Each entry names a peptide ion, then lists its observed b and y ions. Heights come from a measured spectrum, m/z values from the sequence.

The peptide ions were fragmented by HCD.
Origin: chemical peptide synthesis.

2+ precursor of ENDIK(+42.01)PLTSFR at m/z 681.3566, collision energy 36
(175.119,6) "y1";
(244.093,2) "b2";
(322.187,2) "y2";
(359.120,14) "b3";
(360.706,1) "y6(2+)";
(409.219,4) "y3";
(445.758,3) "y7(2+)";
(472.204,1) "b4";
(510.267,8) "y4";
(623.351,4) "y5";
(720.404,100) "y6";
(890.509,37) "y7";
(1003.594,8) "y8";
(1118.620,7) "y9"

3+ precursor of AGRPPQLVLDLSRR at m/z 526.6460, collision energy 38
(129.066,7) "b2";
(166.114,2) "y2(2+)";
(175.119,57) "y1";
(209.630,3) "y3(2+)";
(240.140,7) "b5(2+)";
(266.172,100) "y4(2+)";
(285.167,46) "b3";
(304.169,31) "b6(2+)";
(323.685,7) "y5(2+)";
(331.220,2) "y2";
(360.711,20) "b7(2+)";
(380.227,13) "y6(2+)";
(382.220,4) "b4";
(410.245,5) "b8(2+)";
(418.252,9) "y3";
(429.761,8) "y7(2+)";
(479.272,2) "b5";
(486.303,7) "y8(2+)";
(524.301,1) "b10(2+)";
(531.336,17) "y4";
(550.333,5) "y9(2+)";
(598.859,40) "y10(2+)";
(607.331,53) "b6";
(646.363,13) "y5";
(647.385,71) "y11(2+)";
(702.410,10) "b13(2+)";
(720.415,47) "b7";
(759.447,15) "y6";
(819.484,16) "b8";
(858.516,4) "y7";
(932.568,1) "b9";
(971.600,2) "y8";
(1047.595,24) "b10"

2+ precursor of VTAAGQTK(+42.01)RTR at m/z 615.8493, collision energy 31
(175.119,84) "y1";
(201.123,82) "b2";
(272.160,53) "b3";
(276.167,51) "y2";
(343.198,33) "b4";
(352.214,7) "y5(2+)";
(400.219,17) "b5";
(416.243,10) "y6(2+)";
(444.754,29) "y7(2+)";
(480.273,35) "y8(2+)";
(515.791,77) "y9(2+)";
(528.278,17) "b6";
(566.315,100) "y10(2+)";
(703.421,10) "y5";
(888.501,33) "y7";
(955.532,28) "b9";
(959.538,21) "y8";
(1030.575,30) "y9";
(1056.580,47) "b10"

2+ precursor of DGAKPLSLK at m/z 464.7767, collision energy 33
(147.113,72) "y1";
(173.056,24) "b2";
(244.093,6) "b3";
(260.197,18) "y2";
(343.234,10) "y6(2+)";
(347.229,18) "y3";
(372.188,2) "b4";
(378.753,3) "y7(2+)";
(407.263,42) "y8(2+)";
(460.313,6) "y4";
(469.241,3) "b5";
(557.366,100) "y5";
(582.325,8) "b6";
(669.357,19) "b7";
(685.461,20) "y6";
(756.498,4) "y7";
(782.441,9) "b8"

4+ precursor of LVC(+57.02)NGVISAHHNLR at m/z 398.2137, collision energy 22
(213.160,4) "b2";
(270.156,2) "y4(2+)";
(278.816,1) "y7(3+)";
(316.510,9) "y8(3+)";
(338.686,10) "y5(2+)";
(374.204,7) "y6(2+)";
(402.246,3) "y3";
(417.720,54) "y7(2+)";
(459.898,4) "y12(3+)";
(474.262,100) "y8(2+)";
(487.233,4) "b4";
(492.921,2) "y13(3+)";
(523.796,3) "y9(2+)";
(539.305,10) "y4";
(544.255,22) "b5";
(552.307,3) "y10(2+)";
(609.329,3) "y11(2+)";
(643.323,5) "b6";
(676.364,2) "y5";
(747.401,2) "y6";
(834.433,2) "y7"